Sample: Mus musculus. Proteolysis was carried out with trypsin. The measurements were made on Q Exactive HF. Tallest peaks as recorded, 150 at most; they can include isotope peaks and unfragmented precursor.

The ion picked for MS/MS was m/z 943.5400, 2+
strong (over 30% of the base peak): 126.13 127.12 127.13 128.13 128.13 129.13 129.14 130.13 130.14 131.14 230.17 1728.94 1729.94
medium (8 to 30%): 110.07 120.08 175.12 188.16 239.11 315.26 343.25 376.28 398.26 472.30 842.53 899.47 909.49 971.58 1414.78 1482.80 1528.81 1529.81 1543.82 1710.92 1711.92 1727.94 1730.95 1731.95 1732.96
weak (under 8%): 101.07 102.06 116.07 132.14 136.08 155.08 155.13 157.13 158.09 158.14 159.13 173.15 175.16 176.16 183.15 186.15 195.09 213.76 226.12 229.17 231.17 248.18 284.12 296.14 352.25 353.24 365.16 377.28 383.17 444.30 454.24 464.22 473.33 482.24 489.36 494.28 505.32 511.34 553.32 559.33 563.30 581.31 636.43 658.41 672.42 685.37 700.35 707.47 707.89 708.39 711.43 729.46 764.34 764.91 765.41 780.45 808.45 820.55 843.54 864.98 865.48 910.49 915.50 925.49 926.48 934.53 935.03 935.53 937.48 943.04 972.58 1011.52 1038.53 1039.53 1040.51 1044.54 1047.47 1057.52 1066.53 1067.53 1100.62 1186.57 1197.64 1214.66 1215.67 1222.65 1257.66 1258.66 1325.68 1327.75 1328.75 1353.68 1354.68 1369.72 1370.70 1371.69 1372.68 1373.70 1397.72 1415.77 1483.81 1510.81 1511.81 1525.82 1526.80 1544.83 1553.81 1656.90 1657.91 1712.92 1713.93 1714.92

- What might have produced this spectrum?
  [TMT6plex]-LESLDQNNVLSIRR [0.99]

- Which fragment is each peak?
  175.12 is y1, 444.30 is y3, 971.58 is y8, 1214.66 is y10, 1327.75 is y11, 1414.78 is y12, 707.89 is y12^2, 1543.82 is y13, 343.25 is b1, 472.30 is b2, 559.33 is b3, 672.42 is b4, 915.50 is b6, 158.09 is y1-NH3, 1197.64 is y10-NH3, 1525.82 is y13-H2O, 1526.80 is y13-NH3, 315.26 is a1, 934.53 is precursor-H2O^2, 101.07 is immonium Q, 102.06 is immonium E, 230.17 is tag ion, 126.13 is tag reporter, 127.12 is tag reporter, 127.13 is tag reporter, 128.13 is tag reporter, 128.13 is tag reporter, 129.13 is tag reporter, 129.14 is tag reporter, 130.13 is tag reporter, 130.14 is tag reporter, 131.14 is tag reporter, 132.14 is tag reporter M+1, 231.17 is tag ion M+1, 708.39 is y12^2 M+1, 935.03 is precursor-H2O^2 M+1, 935.53 is precursor-H2O^2 M+2, 972.58 is y8 M+1, 1215.67 is y10 M+1, 1328.75 is y11 M+1, 1415.77 is y12 M+1, 1544.83 is y13 M+1

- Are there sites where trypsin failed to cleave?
  The chain stayed uncut after R13, which makes 1.

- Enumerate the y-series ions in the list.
  y1, y3, y8, y10, y11, y12 and y13.